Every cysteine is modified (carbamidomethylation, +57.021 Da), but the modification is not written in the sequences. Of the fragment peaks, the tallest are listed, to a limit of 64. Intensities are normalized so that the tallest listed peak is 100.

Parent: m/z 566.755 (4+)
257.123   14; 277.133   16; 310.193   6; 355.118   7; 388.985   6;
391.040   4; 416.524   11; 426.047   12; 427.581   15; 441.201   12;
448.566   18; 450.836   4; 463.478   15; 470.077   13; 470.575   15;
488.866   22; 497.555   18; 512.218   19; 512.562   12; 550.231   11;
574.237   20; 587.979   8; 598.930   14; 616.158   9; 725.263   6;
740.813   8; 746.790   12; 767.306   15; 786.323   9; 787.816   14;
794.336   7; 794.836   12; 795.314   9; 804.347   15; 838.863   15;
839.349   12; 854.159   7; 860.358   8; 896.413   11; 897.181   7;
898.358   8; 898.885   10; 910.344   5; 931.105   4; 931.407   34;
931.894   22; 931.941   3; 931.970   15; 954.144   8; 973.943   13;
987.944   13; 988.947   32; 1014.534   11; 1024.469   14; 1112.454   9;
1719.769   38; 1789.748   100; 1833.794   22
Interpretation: ANAPSCGHDHHNHGVAGAALAAE
Match probability: 85%
Lower-ranked matches: anything else (confidence 15%)
Mods: only the fixed ones | Monoisotopic mass: 2262.9937 Da | Matched intensity: 15% | Bond coverage: 8 of 22 | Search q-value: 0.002 | Protein match: Zinc uptake regulation protein (CCNA_00362, A0A0H3C4D3) | Position in protein: 2-24 | Protein's organism: Caulobacter vibrioides | Neutral mass: 2262.991 Da | Peptide ends: one end was not made by the enzyme | Order not fixed by the main ion series: A1-A3, P4-S5, C6-H8, H10-G14, V15-G17, A21-E23
Ions assigned: b3 (257.123), b5 (441.201), b14++ (746.790), b15-NH3++ (787.816), b8 (795.314), b17++ (860.358), b9 (910.344), b19++ (931.407), b20++ (987.944)

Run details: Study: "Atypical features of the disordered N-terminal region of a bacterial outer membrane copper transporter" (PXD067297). The biological material was derived from Caulobacter vibrioides NA1000. The sample: strain: NA1000; medium: PYE. The digestion used trypsin. MS/MS acquired on timsTOF Pro.